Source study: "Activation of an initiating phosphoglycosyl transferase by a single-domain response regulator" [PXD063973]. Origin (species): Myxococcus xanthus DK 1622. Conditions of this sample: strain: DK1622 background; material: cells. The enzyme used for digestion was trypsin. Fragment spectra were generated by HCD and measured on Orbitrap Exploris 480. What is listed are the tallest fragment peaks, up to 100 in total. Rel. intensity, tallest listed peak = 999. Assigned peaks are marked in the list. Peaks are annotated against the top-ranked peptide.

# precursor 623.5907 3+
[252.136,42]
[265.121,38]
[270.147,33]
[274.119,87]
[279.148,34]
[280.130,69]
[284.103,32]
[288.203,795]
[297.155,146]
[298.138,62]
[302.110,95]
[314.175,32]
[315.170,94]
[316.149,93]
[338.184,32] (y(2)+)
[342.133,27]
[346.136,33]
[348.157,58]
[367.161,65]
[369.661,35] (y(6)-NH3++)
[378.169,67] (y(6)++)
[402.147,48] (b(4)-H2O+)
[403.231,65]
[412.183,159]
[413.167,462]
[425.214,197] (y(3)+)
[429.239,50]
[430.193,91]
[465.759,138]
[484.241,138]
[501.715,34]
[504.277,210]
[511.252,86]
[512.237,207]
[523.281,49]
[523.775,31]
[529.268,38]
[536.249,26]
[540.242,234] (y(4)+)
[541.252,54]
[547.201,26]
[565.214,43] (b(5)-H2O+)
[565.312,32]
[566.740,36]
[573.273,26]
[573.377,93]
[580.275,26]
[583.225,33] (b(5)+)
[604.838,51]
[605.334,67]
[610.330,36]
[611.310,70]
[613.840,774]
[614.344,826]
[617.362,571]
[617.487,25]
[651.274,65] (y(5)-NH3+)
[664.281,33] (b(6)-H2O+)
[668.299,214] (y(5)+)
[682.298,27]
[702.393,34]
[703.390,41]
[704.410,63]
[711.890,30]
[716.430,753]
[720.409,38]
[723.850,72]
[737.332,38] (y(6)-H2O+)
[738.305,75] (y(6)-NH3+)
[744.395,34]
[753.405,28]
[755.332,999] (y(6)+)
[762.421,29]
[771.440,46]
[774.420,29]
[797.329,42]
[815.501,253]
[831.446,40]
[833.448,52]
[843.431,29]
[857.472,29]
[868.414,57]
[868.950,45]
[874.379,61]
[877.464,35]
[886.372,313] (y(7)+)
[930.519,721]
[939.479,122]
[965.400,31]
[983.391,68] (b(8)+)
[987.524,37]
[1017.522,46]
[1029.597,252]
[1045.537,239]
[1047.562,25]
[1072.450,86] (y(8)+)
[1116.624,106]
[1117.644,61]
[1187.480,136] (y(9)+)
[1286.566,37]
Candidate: GC[Carbamidomethyl]TTYVDWMSQDSYR - 0.99
Elemental formula: C79H113N21O28S2 | Monoisotopic mass: 1867.7505 Da | Share of listed intensity explained: 22% | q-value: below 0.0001 | Observed mass: 1867.750 Da | Residues the ladder does not order: G1-Y5, Y14-R15
Looks chimeric with: QSVDVVLTDIR, 2+, precursor 622.85. Ions: y(2)+ 288.203, y(3)+ 403.231, b(4)+ 430.193, y(4)+ 504.277, y(5)+ 617.362, y(6)+ 716.430, y(7)+ 815.501, y(9)+ 1029.597, y(10)+ 1116.624